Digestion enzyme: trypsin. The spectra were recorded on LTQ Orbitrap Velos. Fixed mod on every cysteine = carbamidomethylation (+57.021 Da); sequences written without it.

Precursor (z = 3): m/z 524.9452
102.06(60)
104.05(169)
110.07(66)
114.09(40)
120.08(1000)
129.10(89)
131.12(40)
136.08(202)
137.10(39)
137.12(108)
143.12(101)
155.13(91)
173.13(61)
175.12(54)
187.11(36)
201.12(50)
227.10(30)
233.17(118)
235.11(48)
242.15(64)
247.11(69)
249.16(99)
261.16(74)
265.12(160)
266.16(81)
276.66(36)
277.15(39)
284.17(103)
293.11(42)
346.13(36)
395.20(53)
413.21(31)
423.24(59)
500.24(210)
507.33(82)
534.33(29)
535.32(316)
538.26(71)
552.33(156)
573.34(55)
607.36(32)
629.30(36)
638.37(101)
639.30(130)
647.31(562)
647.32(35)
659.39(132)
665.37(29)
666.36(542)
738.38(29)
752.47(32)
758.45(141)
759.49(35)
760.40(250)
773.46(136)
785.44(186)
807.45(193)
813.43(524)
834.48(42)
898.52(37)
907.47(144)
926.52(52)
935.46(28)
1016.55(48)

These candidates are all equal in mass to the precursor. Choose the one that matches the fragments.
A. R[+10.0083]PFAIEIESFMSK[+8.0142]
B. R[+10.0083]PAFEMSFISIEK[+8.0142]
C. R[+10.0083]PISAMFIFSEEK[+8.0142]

Which one? C, R[+10.0083]PISAMFIFSEEK[+8.0142].

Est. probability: 0.99
Annotation: imm E at 102.06, imm M at 104.05, imm F at 120.08, y1-H2O+ at 137.12, y1+ at 155.13, int IS-CO at 173.13, int IS at 201.12, int FI-CO at 233.17, int FS at 235.11, int FI at 261.16, y2-H2O+ at 266.16, y2+ at 284.17, y3-H2O+ at 395.20, y3+ at 413.21, y4+ at 500.24, a5+ at 507.33, b5+ at 535.32, y5-H2O+ at 629.30, a6+ at 638.37, y5+ at 647.31, int PISAMF at 647.32, b6+ at 666.36, y6+ at 760.40, a7+ at 785.44, b7+ at 813.43, a8+ at 898.52, y7+ at 907.47, b8+ at 926.52